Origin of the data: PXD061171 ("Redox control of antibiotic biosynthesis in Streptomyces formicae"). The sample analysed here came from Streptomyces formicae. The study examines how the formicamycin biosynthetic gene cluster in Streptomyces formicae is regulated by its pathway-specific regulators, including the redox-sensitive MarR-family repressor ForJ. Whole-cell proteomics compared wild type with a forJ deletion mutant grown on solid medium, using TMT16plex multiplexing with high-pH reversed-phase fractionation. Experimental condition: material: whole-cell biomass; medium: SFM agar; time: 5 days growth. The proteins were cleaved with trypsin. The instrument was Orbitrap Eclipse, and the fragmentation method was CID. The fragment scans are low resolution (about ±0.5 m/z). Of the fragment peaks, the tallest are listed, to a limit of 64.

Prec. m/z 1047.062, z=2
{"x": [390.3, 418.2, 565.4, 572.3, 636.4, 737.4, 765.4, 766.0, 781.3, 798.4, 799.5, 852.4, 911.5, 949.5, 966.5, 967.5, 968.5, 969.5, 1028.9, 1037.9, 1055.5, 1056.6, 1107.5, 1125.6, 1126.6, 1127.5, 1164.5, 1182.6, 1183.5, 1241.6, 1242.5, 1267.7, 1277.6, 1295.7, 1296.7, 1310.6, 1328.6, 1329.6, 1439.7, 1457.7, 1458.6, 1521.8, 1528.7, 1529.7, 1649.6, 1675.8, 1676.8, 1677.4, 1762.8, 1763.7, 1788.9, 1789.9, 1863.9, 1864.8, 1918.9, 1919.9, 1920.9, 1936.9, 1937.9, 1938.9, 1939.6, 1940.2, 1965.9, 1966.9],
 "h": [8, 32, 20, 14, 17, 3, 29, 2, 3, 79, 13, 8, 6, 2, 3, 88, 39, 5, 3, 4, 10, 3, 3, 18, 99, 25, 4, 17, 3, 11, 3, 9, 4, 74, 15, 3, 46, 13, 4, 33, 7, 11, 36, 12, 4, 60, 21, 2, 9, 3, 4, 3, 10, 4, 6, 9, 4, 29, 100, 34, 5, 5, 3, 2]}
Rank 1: [TMTpro]-LFAESDASGLPEQIGVR (confident, 99%)
Modified residues: a TMTpro tag on the N-terminus; Chemical formula: C86[13C]7H150N22[15N]2O30; Calculated mass: 2092.1125 Da; Cleavages seen: 13 of 16; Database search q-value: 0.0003; Source protein: Polyketide cyclase (KY5_6658, A0A291QJJ2); Protein positions: 21-37; Protein's organism: Streptomyces formicae
Ions assigned:
* 390.3 = a1
* 418.2 = b1
* 565.4 = b2
* 572.3 = y5
* 636.4 = b3
* 737.4 = a4
* 765.4 = b4
* 781.3 = y7-NH3
* 798.4 = y7
* 799.5 = y7 13C
* 852.4 = b5
* 911.5 = y8
* 949.5 = b6-H2O
* 967.5 = b6
* 968.5 = y9
* 969.5 = y9 13C
* 1055.5 = y10
* 1056.6 = y10 13C
* 1107.5 = b8-H2O
* 1125.6 = b8
* 1126.6 = y11
* 1127.5 = y11 13C
* 1164.5 = b9-H2O
* 1182.6 = b9
* 1183.5 = b9 13C
* 1241.6 = y12
* 1242.5 = y12 13C
* 1267.7 = a10
* 1277.6 = b10-H2O
* 1295.7 = b10
* 1296.7 = b10 13C
* 1310.6 = y13-H2O
* 1328.6 = y13
* 1329.6 = y13 13C
* 1439.7 = y14-H2O
* 1457.7 = y14
* 1458.6 = y14 13C
* 1521.8 = b12
* 1528.7 = y15
* 1529.7 = y15 13C
* 1675.8 = y16
* 1676.8 = y16 13C
* 1762.8 = b14
* 1763.7 = b14 13C
* 1918.9 = b16